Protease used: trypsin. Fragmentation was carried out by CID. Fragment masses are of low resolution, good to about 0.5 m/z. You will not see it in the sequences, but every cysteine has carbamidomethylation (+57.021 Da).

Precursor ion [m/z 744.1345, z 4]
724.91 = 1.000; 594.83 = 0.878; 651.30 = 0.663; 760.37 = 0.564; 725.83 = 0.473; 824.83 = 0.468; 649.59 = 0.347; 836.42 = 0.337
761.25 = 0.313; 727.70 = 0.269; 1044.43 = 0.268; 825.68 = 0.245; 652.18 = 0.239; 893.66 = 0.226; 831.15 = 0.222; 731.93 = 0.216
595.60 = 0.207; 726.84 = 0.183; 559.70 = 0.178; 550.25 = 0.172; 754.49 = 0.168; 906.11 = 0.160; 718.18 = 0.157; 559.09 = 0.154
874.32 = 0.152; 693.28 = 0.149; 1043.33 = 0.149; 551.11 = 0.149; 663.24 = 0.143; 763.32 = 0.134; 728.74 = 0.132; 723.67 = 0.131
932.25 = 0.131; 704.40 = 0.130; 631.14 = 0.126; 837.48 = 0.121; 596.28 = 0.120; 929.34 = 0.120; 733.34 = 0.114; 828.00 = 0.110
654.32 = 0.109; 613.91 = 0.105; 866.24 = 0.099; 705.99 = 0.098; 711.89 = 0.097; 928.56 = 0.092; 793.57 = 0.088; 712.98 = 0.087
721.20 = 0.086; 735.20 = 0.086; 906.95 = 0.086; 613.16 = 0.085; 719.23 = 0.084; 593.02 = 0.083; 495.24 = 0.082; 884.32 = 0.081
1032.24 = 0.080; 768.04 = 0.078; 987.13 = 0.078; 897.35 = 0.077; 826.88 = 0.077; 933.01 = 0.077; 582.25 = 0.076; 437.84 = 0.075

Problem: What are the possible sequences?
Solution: EKPLPSWSDADVEAFIAQDPVHGPVLR
Probability correct: 99%
Alternatives: none in contention

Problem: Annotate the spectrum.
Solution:
m/z 437.84: y8(2+)
m/z 594.83: y11(2+)
m/z 651.30: y12(2+)
m/z 724.91: y13(2+)
m/z 760.37: y14(2+)
m/z 824.83: y15(2+)
m/z 932.25: y17(2+)
m/z 836.42: y23(3+)
m/z 613.91: b11(2+)
m/z 763.32: b14(2+)
m/z 893.66: b16(2+)